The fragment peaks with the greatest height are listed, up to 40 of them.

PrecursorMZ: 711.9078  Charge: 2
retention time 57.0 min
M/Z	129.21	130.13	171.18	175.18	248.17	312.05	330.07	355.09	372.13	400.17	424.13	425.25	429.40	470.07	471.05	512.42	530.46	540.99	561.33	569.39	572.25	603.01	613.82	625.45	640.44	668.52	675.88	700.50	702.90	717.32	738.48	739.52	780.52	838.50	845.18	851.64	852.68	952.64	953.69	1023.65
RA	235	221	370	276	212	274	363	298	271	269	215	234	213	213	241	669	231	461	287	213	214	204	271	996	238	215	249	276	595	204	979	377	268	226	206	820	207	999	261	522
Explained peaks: 175.18 y_1+ | 425.25 y_3+ | 512.42 y_4+ | 625.45 y_5+ | 738.48 y_6+ | 851.64 y_7+ | 952.64 y_8+ | 1023.65 y_9+ | 569.39 y_10++ | 171.18 b_2+ | 400.17 b_4+ | 572.25 b_6+ | 780.52 b_8-H2O+ | 702.90 precursor-H2O++ | 739.52 y_6+ iso1 | 852.68 y_7+ iso1 | 953.69 y_8+ iso1
Peptide call: VADNATLILSLHR
Match confidence: 0.99
Modified residues: none; Elemental formula: C62H107N19O19; Calculated monoisotopic mass: 1421.7991 Da; Precursor error: +1.4 ppm; Explained intensity: 59%; Bond coverage: 10 of 12; Taxon: Methylorubrum extorquens; Order taken from the database: V1-A2, L11-H12

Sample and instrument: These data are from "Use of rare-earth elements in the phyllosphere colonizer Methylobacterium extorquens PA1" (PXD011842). The origin of the sample is Methylorubrum extorquens PA1. Sample conditions: strain: PA1; material: bacterial cells; setting: in planta (Arabidopsis thaliana phyllosphere). The digestion used trypsin. Setup: Orbitrap Fusion, HCD. MS2 resolution: low (0.5 m/z tolerance).